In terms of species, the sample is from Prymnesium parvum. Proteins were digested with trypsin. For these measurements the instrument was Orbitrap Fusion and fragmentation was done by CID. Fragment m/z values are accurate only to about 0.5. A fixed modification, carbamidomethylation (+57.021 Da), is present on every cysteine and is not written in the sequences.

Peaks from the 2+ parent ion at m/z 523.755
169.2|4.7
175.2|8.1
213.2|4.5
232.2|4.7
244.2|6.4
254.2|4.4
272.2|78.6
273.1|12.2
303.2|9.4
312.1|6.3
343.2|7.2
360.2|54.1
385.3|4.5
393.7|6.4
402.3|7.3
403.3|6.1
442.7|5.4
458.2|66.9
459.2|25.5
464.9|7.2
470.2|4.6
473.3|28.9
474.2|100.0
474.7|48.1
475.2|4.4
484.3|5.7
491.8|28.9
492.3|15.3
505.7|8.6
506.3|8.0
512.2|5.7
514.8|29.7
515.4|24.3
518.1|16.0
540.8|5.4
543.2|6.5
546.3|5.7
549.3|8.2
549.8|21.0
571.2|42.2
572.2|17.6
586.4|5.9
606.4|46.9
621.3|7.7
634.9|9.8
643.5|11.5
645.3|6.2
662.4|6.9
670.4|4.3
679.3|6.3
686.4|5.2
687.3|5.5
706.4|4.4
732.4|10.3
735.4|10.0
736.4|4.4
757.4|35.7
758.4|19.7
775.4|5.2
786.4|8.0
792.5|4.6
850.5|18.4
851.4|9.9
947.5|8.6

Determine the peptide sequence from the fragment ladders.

With a charge of 2+, the precursor at m/z 523.755 amounts to 1045.495 Da as a neutral molecule.

Reading from the C-terminal end, the y series starts at water plus a proton (19.018):
y1 175.2: +156.2 = R
y3 402.3: +227.1 = a gap (could be A + R, or K/Q + V, or L/I + N, in either order)
y4 549.3: +147.0 = a gap consistent with F, or M(+15.99)
y5 735.4: +186.1 = W
y6 850.5: +115.1 = D
y7 947.5: +97.0 = P
Interval from the last y ion to the full peptide (MH+): 99.0 = V

We read the b series from the N-terminus, starting from a proton (1.007):
b 312.1: +311.1 = a gap of unknown composition
b 645.3: +333.2 = a gap (could be F + W, or M(+15.99) + W, in either order)
From the end of the b ladder to the whole peptide (MH+, less water): 383.2 = a gap of unknown composition

From these steps alone: VPDW{147.0}{227.1}R.

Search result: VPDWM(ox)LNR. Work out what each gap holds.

147.0: M(ox), 147.035 by calculation
227.1: LN, 227.127 by calculation
Its calculated mass is 1045.502 Da, and the precursor gives 1045.495.

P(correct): 99%
Ion assignments: y1 175.2, y3 402.3, y4 549.3, y5 735.4, y6 850.5, y7 947.5, y7++ 474.2, b3 312.1, b5 645.3, y2-NH3 272.2, y3-NH3 385.3, a2 169.2, precursor-H2O++ 514.8, y5 M+1 736.4, y6 M+1 851.4